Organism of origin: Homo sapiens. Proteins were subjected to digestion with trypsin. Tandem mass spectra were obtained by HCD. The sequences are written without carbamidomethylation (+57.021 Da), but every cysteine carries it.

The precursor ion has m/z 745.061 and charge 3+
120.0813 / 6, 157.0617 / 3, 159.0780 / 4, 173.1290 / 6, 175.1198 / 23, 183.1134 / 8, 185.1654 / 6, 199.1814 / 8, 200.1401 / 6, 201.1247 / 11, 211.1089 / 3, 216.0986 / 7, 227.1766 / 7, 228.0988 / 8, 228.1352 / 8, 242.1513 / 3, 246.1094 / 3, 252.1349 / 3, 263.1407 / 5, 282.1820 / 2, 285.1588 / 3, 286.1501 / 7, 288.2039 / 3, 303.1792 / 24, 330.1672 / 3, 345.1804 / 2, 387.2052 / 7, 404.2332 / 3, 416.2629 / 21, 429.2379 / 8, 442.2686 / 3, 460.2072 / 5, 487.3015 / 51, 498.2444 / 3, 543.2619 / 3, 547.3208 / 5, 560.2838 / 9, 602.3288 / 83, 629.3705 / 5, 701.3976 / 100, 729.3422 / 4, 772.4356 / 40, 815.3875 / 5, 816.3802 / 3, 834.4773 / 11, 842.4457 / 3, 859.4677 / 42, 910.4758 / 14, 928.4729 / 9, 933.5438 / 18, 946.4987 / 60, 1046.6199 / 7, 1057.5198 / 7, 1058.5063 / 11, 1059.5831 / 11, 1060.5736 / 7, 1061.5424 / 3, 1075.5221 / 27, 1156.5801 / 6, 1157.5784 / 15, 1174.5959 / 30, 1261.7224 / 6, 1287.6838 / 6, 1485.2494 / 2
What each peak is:
- y1, 175.1198
- y2, 303.1792
- y3, 416.2629
- y4, 487.3015
- y5, 602.3288
- y6, 701.3976
- y7, 772.4356
- y8, 859.4677
- y9, 946.4987
- y10, 1059.5831
- b2, 228.1352
- b3, 285.1588
- b5, 560.2838
- b9, 1075.5221
- b10, 1174.5959
- b11, 1287.6838
- y2-NH3, 286.1501
- y8-NH3, 842.4457
- b2-NH3, 211.1089
- b5-NH3, 543.2619
- b6-NH3, 729.3422
- b7-H2O, 815.3875
- b8-H2O, 928.4729
- b9-H2O, 1057.5198
- b9-NH3, 1058.5063
- b10-H2O, 1156.5801
- b10-NH3, 1157.5784
- a2, 200.1401
- internal SA, 159.0780
- internal SL-CO, 173.1290
- internal SL-H2O, 183.1134
- internal SL, 201.1247
- internal SSA-H2O, 228.0988
- internal LQ, 242.1513
- internal SSA, 246.1094
- internal SLE, 330.1672
- internal SSAV, 345.1804
- internal WSL, 387.2052
- internal SLEV, 429.2379
- imm F, 120.0813
Peptide: LNGFQWSLEVISSAVDALQR, 0.99
PTMs: none
Chemical formula: C100H157N27O31
Monoisotopic mass: 2232.1539 Da
Matched intensity: 83%
Protein match: Condensin-2 complex subunit D3 (NCAPD3, P42695)
Location: 785-804
Organism: Homo sapiens
Order not shown by the fragments: L1-N2, F4-Q5, W6-E9